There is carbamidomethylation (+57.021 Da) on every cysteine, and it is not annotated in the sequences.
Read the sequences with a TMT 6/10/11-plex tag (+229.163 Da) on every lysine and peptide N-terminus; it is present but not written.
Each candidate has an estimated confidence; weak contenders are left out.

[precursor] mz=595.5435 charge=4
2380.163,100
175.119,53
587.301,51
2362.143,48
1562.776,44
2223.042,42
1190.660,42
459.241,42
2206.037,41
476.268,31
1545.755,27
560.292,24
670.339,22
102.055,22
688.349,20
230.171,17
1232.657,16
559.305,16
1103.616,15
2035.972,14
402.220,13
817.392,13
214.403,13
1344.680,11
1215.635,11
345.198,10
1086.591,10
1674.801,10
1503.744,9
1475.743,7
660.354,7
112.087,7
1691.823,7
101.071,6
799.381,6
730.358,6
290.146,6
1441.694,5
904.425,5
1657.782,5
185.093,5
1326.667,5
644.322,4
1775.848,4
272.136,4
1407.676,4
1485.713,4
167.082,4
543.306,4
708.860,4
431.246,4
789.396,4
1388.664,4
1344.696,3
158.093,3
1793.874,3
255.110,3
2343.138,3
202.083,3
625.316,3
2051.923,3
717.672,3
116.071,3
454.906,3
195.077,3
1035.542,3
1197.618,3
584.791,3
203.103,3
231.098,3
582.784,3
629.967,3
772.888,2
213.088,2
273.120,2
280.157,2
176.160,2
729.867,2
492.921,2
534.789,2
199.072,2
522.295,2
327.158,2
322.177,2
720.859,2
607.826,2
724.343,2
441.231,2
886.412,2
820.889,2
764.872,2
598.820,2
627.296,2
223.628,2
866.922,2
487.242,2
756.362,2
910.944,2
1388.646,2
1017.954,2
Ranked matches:
1) DGGQTESNEEGKENRDR, near certain, 99%
Mods: only the fixed ones
Formula: C88[13C]8H157N29[15N]2O39
Calculated mass: 2378.1464 Da
Error: -0.6 ppm
Intensity explained: 54%
Organism: Homo sapiens
Residues whose order the peaks leave open: N8-E9, G11-E13
What each peak is: y1 175.12, b4 587.30, y11 1562.78, b3 459.24, y11-NH3 1545.76, y4 560.29, b5-H2O 670.34, immonium E 102.06, b5 688.35, intact tag 230.17, y8 1232.66, a4 559.31, y7 1103.62, b2 402.22, b6 817.39, y9-NH3 1344.68, y8-NH3 1215.64, b1 345.20, y7-NH3 1086.59, y12-NH3 1674.80, y10 1475.74, a5 660.35, immonium R-NH3 112.09, y12 1691.82, immonium Q 101.07, b6-H2O 799.38, y2 290.15, b7 904.43, y13-NH3 1775.85, y2-H2O 272.14, y7-H2O^2 543.31, a3 431.25, a6 789.40, y1-NH3 158.09, internal SN 202.08, internal TE-CO 203.10, internal TE 231.10, y11-H2O^2 772.89, internal TE-H2O 213.09, y2-NH3 273.12, y10-NH3^2 729.87, y8-H2O^2 607.83, b3-H2O 441.23, b7-H2O 886.41, y3^2 223.63

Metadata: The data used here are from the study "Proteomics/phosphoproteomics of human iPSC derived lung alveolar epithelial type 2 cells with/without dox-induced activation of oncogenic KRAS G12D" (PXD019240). The specimen is from Homo sapiens. The sample: strain: iPSC line with NKX2-1 GFP and SFTPC tdTomato reporters; material: iPSC-derived alveolar epithelial type 2 cells; genotype: doxycycline-inducible KRAS G12D in AAVS1; extract: whole proteome; tmt mix: doxycycline vs vehicle. enzyme=trypsin. Which instrument? Q Exactive HF-X. These are deconvoluted peaks, so an ion of higher charge, the precursor included, can appear at its 1+ m/z.